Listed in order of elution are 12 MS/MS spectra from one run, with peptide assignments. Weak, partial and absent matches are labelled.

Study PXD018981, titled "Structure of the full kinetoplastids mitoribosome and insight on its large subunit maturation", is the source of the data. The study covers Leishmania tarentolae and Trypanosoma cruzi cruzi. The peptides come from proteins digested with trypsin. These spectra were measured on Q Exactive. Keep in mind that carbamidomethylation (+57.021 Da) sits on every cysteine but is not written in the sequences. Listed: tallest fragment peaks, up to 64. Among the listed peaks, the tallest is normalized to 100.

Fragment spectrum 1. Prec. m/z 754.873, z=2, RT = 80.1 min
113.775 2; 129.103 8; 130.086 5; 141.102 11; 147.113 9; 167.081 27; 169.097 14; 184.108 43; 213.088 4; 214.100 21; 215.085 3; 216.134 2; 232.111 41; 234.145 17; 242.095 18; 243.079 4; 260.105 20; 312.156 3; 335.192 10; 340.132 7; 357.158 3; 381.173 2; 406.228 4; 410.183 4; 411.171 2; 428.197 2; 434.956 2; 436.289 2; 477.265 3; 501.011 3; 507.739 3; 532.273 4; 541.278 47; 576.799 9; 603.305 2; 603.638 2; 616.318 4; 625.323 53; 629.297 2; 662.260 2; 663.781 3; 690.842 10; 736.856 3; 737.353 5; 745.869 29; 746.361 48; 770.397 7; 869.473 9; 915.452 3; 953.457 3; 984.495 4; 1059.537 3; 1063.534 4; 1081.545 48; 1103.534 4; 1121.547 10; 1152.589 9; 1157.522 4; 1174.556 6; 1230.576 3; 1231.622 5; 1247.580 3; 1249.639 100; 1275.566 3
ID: QMPAPDVATVAATSK with a sodium ion in place of a proton (+21.982 Da) (unlocalised)
Confidence: highly likely
Precursor neutral mass: 1507.731 Da
Fragment assignments: y1 (147.113), y2 (234.145), y3 (335.192), y4 (406.228), y5 (477.265), y10 (984.495), y11 (1081.545), y11^2 (541.278), y12 (1152.589), y12^2 (576.799), y13 (1249.639), y13^2 (625.323), y14^2 (690.842), b2 (260.105), b3 (357.158), b4 (428.197), b6 (662.260), b12 (1174.556), y1-H2O (129.103), y1-NH3 (130.086), y2-H2O (216.134), y11-H2O (1063.534), y11-H2O^2 (532.273), y13-H2O (1231.622), y13-H2O^2 (616.318), b2-H2O (242.095), b2-NH3 (243.079), b3-NH3 (340.132), b4-H2O (410.183), b4-NH3 (411.171), b12-NH3 (1157.522), a2 (232.111), p-H2O^2 (745.869), p-NH3^2 (746.361), internal PA-CO (141.102), internal PA (169.097)

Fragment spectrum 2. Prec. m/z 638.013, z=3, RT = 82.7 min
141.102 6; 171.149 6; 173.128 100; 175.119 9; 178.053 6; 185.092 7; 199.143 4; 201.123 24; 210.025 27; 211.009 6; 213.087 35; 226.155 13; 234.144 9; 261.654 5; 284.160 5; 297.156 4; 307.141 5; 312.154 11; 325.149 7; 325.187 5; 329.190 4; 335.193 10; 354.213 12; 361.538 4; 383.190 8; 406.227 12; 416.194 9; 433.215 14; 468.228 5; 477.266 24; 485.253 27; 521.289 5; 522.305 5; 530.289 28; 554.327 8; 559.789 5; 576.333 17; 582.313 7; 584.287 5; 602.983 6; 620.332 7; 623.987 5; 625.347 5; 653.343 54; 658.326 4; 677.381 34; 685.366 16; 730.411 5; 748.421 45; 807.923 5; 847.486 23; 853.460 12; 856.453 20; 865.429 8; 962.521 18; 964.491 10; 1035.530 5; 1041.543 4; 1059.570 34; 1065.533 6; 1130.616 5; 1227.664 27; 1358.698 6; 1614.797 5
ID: SIPKQMPAPDVATVAATSK
Confidence: almost certain
Precursor neutral mass: 1911.017 Da | Order not shown by the fragments: S1-I2, K4-Q5, S18-K19
Fragment assignments: y2 (234.144), y3 (335.193), y4 (406.227), y5 (477.266), y6 (576.333), y7 (677.381), y8 (748.421), y9 (847.486), y10 (962.521), y11 (1059.570), y11^2 (530.289), y12 (1130.616), y13 (1227.664), y14 (1358.698), y16^2 (807.923), y17^2 (856.453), b2 (201.123), b5 (554.327), b6 (685.366), b8 (853.460), b10 (1065.533), y8-H2O (730.411), y11-H2O (1041.543), y11-H2O^2 (521.289), a2 (173.128), internal PD-CO (185.092), internal PD (213.087), internal PK (226.155), internal PDV (312.154), internal PKQ (354.213), internal APDV (383.190), internal PKQM (485.253), internal PKQMPA (653.343)

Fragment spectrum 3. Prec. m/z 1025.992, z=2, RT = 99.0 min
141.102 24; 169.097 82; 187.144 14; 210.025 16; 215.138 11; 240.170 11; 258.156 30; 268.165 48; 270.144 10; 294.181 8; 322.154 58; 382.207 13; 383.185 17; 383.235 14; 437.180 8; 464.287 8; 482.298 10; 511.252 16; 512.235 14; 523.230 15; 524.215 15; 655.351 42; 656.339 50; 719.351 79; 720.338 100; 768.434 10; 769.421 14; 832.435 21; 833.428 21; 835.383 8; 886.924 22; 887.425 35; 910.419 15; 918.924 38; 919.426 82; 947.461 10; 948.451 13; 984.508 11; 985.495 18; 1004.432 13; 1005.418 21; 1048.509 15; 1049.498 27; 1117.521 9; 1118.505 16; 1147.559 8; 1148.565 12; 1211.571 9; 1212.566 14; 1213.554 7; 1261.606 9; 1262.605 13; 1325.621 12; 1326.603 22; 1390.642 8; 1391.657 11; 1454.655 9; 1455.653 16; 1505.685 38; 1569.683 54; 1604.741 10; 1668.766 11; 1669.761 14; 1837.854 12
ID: LTPAVNENYTDIPVSN[+0.9840]M[+15.9949]R
Confidence: highly likely
Not ruled out: LTPAVNEN[+0.9840]YTDIPVSNM[+15.9949]R - less likely
Precursor neutral mass: 2049.969 Da | Order not shown by the fragments: L1-T2, P3-A4, P13-V14, M17-R18
Fragment assignments (best match): y2 (322.154), y3 (437.180), y4 (524.215), y6 (720.338), y7 (833.428), y8 (948.451), y9 (1049.498), y10 (1212.566), y11 (1326.603), y12 (1455.653), y13 (1569.683), y14 (1668.766), y16^2 (918.924), b2 (215.138), b4 (383.235), b5 (482.298), y2-CH4SO (258.156), y6-CH4SO (656.339), y7-CH4SO (769.421), y9-CH4SO (985.495), y10-CH4SO (1148.565), y11-CH4SO (1262.605), y12-CH4SO (1391.657), y13-CH4SO (1505.685), y16-CH4SO^2 (886.924), y16-NH3^2 (910.419), b3-H2O (294.181), b5-H2O (464.287), a2 (187.144), internal PAV (268.165), internal TPA (270.144), internal PAVN (382.207), internal PAVNE (511.252), y16-CH4SO^2 M+1 (887.425), y16^2 M+1 (919.426), y14 M+1 (1669.761)

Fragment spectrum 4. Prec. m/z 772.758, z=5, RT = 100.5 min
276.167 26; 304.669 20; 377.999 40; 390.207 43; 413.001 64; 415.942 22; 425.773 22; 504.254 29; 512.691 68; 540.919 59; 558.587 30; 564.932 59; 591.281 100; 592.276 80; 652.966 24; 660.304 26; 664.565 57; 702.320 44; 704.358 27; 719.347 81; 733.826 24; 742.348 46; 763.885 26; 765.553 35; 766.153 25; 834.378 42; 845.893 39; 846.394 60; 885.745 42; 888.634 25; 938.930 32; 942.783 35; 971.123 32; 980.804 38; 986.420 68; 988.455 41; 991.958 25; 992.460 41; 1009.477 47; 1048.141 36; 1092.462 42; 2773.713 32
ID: KVDHFHAN[+0.9840]NQYQHAWPLLSHDDLGNSDQSNNTR
Confidence: less likely
Not ruled out: KVDHFHANN[+0.9840]QYQHAWPLLSHDDLGNSDQSNNTR - less likely; KVDHFHANNQYQHAWPLLSHDDLGNSDQSNNTR at M+1 - less likely
Precursor neutral mass: 3858.754 Da
Fragment assignments (best match): y2 (276.167), y3 (390.207), y4 (504.254), y5 (591.281), y6 (719.347), y7 (834.378), y10 (1092.462), y18^2 (991.958), b12^2 (742.348), b13^3 (540.919), b14^2 (846.394), b22^3 (885.745), b26^3 (1009.477), y6-NH3 (702.320), b12-NH3^2 (733.826), y18^2 M+1 (992.460)

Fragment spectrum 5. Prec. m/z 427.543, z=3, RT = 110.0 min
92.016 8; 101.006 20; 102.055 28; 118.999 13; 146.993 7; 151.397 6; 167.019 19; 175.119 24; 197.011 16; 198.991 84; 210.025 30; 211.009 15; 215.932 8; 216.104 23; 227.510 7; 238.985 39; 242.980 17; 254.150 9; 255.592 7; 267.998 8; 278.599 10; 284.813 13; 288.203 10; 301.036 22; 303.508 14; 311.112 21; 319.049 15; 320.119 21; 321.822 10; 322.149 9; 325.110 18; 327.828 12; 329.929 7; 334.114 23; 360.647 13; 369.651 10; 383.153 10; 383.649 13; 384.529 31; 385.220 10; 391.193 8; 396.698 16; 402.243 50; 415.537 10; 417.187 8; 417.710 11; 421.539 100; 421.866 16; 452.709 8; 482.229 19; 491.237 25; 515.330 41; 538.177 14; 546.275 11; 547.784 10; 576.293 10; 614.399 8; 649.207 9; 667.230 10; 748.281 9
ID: EGIEAEVINLR with a calcium ion in place of two protons (+37.947 Da); the site is not settled
Confidence: highly likely
Precursor neutral mass: 1279.607 Da
Fragment assignments: y1 (175.119), y2 (288.203), y3 (402.243), y4 (515.330), y5 (614.399), y6^2 (391.193), y8^2 (491.237), y8^3 (327.828), y9^2 (547.784), y10^2 (576.293), y10^3 (384.529), b6 (667.230), y3-NH3 (385.220), y7-H2O^2 (417.710), b5-H2O (482.229), b6-H2O (649.207), b7-H2O (748.281), a1 (102.055), p-H2O^3 (421.539), p-NH3^3 (421.866)

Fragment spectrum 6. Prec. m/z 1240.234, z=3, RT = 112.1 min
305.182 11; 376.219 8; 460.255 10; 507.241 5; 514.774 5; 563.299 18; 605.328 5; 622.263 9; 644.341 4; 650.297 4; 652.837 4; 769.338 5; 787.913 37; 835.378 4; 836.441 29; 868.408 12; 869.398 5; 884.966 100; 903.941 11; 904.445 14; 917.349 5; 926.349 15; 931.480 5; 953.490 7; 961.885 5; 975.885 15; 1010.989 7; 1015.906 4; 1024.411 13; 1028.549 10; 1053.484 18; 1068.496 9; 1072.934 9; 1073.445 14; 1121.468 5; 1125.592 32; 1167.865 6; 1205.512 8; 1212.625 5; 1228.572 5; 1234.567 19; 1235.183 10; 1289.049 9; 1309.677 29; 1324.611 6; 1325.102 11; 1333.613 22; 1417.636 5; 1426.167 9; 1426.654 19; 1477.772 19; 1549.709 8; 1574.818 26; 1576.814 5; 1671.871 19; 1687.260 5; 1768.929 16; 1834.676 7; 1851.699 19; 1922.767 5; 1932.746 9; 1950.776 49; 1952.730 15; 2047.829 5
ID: FAKCDFVGQPGFNDDDVPPPPAPSPPPSAASAAASAK plus a potassium ion in place of a proton (+37.956 Da), site not determined
Confidence: highly likely
Precursor neutral mass: 3717.680 Da
Fragment assignments: y3 (305.182), y4 (376.219), y7 (605.328), y11 (931.480), y12 (1028.549), y12^2 (514.774), y13 (1125.592), y13^2 (563.299), y14 (1212.625), y15 (1309.677), y17 (1477.772), y18 (1574.818), y18^2 (787.913), y19 (1671.871), y19^2 (836.441), y20 (1768.929), y20^2 (884.966), y23^2 (1068.496), y28^2 (1333.613), y30^2 (1426.167), b4 (507.241), b5 (622.263), b6 (769.338), b7 (868.408), b9 (1053.484), b16 (1851.699), b16^2 (926.349), b17 (1950.776), b17^2 (975.885), b18 (2047.829), b18^2 (1024.411), b19^2 (1072.934), b20^2 (1121.468), b22^2 (1205.512), y28-H2O^2 (1324.611), y28-NH3^2 (1325.102), y30-NH3^2 (1417.636), b16-NH3 (1834.676), b16-H2O^2 (917.349), b17-H2O (1932.746), b18-NH3^2 (1015.906), b24-NH3^2 (1289.049), p-NH3^3 (1234.567), internal PPPPA (460.255), b19^2 M+1 (1073.445)

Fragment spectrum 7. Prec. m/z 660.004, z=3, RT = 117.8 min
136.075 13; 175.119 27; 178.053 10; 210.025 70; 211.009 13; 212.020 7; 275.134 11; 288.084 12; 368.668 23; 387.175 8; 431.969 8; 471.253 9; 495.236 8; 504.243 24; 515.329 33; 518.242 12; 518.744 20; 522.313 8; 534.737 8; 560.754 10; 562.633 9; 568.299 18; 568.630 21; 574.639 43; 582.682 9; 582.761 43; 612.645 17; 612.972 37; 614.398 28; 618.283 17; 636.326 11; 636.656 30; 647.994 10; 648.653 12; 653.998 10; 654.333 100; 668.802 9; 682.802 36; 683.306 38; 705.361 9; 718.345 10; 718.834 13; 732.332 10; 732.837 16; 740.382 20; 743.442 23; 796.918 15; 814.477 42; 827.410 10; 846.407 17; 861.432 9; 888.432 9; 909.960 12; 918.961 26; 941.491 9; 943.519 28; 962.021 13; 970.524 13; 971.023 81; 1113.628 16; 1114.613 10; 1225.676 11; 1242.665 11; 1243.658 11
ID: no peptide assigned
Precursor neutral mass: 1976.990 Da

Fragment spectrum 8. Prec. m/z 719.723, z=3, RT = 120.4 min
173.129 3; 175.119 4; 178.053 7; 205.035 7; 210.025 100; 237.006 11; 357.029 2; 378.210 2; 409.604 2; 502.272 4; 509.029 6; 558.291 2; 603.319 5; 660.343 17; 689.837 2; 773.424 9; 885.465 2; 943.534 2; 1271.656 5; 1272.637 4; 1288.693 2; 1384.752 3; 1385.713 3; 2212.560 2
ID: KTAQELN[+0.9840]VSLEGIIGTGGGVGR
Confidence: highly likely
Precursor neutral mass: 2156.147 Da | Order not shown by the fragments: K1-E5, L6-V8, S9-E11, G17-G21
Fragment assignments: y1 (175.119), y6 (502.272), y7 (603.319), y8 (660.343), y9 (773.424), y11 (943.534), b5 (558.291), b8 (885.465), b12 (1271.656), b13 (1384.752), y9-H2O^2 (378.210)

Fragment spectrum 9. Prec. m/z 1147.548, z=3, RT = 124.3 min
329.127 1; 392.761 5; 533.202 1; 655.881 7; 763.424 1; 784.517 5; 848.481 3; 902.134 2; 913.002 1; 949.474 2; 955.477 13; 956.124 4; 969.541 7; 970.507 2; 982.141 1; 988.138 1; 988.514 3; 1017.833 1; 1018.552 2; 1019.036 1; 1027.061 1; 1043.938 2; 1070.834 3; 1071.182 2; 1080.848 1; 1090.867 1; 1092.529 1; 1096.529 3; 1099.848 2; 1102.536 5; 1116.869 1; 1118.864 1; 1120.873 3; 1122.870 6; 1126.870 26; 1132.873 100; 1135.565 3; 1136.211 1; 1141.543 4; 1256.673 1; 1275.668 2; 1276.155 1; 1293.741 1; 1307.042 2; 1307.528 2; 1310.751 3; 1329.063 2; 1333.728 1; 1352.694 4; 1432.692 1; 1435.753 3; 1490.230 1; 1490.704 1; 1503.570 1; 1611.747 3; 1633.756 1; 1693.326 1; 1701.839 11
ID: VSCADCPTPYAKDLEVASQPQVSDVLAVARR and a calcium ion in place of two protons (+37.947 Da), position not fixed by the fragments
Confidence: about even
Precursor neutral mass: 3439.622 Da
Fragment assignments: y7 (784.517), y7^2 (392.761), y12 (1310.751), y12^2 (655.881), y14^2 (763.424), y16^2 (848.481), y17^2 (913.002), y18^2 (969.541), y19^2 (1027.061), y23^2 (1256.673), y26^2 (1435.753), b13 (1503.570), b24^2 (1329.063), b30^2 (1633.756), y12-NH3 (1293.741), y19-NH3^2 (1018.552), b3-H2O (329.127), p-H2O^3 (1141.543)

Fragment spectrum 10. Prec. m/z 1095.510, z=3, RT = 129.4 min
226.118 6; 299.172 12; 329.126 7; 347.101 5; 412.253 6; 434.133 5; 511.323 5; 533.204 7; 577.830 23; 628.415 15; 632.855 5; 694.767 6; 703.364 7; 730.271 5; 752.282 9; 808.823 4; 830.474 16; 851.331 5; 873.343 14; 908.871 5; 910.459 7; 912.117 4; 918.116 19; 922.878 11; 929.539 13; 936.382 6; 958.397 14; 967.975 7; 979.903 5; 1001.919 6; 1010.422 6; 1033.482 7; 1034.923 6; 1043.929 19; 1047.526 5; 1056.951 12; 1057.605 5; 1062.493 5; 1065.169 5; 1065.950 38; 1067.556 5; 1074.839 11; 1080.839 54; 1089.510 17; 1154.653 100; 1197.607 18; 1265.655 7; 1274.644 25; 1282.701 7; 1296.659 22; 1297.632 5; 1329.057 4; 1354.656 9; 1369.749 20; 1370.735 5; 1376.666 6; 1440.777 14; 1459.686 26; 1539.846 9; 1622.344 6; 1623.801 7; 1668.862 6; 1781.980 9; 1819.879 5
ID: VSCADCPTPYAKDLEVASQPQVSDVLAVAR and a calcium ion in place of two protons (+37.947 Da), position not fixed by the fragments
Confidence: highly likely
Protein match: Pyruvate dehydrogenase E1 component subunit beta (C3747_20g79, A0A2V2XA32) | Position in protein: 314-343 | Taxon: Trypanosoma cruzi | Precursor neutral mass: 3283.508 Da
Fragment assignments: y6 (628.415), y8 (830.474), y9 (929.539), y10 (1057.605), y11 (1154.653), y11^2 (577.830), y12 (1282.701), y13 (1369.749), y14 (1440.777), y15 (1539.846), y17 (1781.980), y18^2 (967.975), y20^2 (1067.556), y22^2 (1197.607), y24^2 (1296.659), y25^2 (1376.666), y28^3 (1033.482), y29^3 (1062.493), b5 (533.204), b13^2 (752.282), b14^2 (808.823), b15^2 (873.343), b16^2 (922.878), b17^2 (958.397), b18^2 (1001.919), b19^2 (1065.950), b24^2 (1329.057), y12-H2O^2 (632.855), b3-H2O (329.126), b19-H2O^2 (1056.951), p-H2O^3 (1089.510), internal QP (226.118), internal CAD (347.101), internal SCAD (434.133)

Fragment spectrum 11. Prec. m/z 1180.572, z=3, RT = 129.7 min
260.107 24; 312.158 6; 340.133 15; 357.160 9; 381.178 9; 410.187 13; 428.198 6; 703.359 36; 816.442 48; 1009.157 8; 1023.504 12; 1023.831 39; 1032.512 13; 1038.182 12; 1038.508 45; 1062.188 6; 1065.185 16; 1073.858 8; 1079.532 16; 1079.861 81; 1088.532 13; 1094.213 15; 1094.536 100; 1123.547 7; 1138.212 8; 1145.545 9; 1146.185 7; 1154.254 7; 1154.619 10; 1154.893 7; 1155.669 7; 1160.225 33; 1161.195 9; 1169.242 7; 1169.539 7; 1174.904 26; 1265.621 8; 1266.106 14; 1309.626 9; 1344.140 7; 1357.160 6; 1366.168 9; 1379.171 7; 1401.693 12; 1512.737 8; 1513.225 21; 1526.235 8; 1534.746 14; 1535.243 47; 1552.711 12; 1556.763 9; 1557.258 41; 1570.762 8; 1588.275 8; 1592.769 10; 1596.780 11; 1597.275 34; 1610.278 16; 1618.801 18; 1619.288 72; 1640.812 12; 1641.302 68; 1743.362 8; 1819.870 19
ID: not identified
Precursor neutral mass: 3538.694 Da

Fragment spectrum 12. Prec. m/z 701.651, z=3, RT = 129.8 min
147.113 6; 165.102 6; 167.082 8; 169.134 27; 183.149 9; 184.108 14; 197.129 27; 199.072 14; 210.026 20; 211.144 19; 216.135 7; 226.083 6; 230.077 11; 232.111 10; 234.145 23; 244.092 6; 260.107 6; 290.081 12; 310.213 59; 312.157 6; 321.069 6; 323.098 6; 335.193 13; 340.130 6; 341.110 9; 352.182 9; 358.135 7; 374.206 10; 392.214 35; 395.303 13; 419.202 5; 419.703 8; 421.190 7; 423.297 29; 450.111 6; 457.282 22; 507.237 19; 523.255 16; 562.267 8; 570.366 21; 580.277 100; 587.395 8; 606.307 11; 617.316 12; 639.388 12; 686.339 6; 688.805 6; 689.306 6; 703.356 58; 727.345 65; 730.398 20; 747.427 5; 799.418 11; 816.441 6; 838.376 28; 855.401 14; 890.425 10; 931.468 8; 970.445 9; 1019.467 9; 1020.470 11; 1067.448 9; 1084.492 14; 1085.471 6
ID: IPVIFCCENN[+0.9840]QFGMGTSK
Confidence: more likely than not
Not ruled out: IPVIFCCEN[+0.9840]NQFGMGTSK - less likely
Precursor neutral mass: 2101.931 Da
Fragment assignments (best match): y1 (147.113), y2 (234.145), y3 (335.193), y4 (392.214), y5 (523.255), y6 (580.277), y7 (727.345), y8 (855.401), b2 (211.144), b3 (310.213), b4 (423.297), b5 (570.366), b6 (730.398), b7 (890.425), b8 (1019.467), y2-H2O (216.135), y4-H2O (374.206), y6-H2O (562.267), y8-NH3 (838.376), y8-H2O^2 (419.202), y10-NH3 (1067.448), a2 (183.149), a4 (395.303), internal PV-CO (169.134), internal PV (197.129), internal EN-H2O (226.083), internal NN[+0.9840] (230.077), internal EN (244.092), internal CE (290.081), internal CC (321.069), internal NN[+0.9840]Q (358.135), internal IFC (421.190), internal CCE (450.111), internal PVIF (457.282), internal PVIFC (617.316), b8 M+1 (1020.470)